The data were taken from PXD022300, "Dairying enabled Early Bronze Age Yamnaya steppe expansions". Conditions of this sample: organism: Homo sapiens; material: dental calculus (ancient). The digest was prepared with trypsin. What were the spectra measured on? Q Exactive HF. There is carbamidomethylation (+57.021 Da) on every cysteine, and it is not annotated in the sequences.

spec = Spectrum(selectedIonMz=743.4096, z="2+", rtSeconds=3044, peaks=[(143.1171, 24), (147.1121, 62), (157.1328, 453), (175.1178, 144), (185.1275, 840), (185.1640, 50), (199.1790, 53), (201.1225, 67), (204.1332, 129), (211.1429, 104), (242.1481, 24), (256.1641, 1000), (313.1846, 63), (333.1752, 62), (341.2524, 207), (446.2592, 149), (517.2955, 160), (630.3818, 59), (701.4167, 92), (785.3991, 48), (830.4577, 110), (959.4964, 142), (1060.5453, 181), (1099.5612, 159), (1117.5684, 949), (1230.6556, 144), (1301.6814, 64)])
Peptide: LAAIGTEEALALQ[+0.9840]GK
Est. probability: 99%
Also possible: n/a
PTMs: deamidation on Q13 | Elemental formula: C65H112N16O23 | Monoisotopic mass: 1484.8086 Da | Intensity explained: 88% | Bonds covered: 13 of 14 | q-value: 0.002 | Order taken from the database: L1-A2
What each peak is: 147.1121: y1; 157.1328: a2; 185.1275: b2; 204.1332: y2; 242.1481: internal AIG; 256.1641: b3; 313.1846: internal AAIG; 333.1752: y3; 446.2592: y4; 517.2955: y5; 630.3818: y6; 701.4167: y7; 785.3991: b8; 830.4577: y8; 959.4964: y9; 1060.5453: y10; 1099.5612: y11-H2O; 1117.5684: y11; 1230.6556: y12; 1301.6814: y13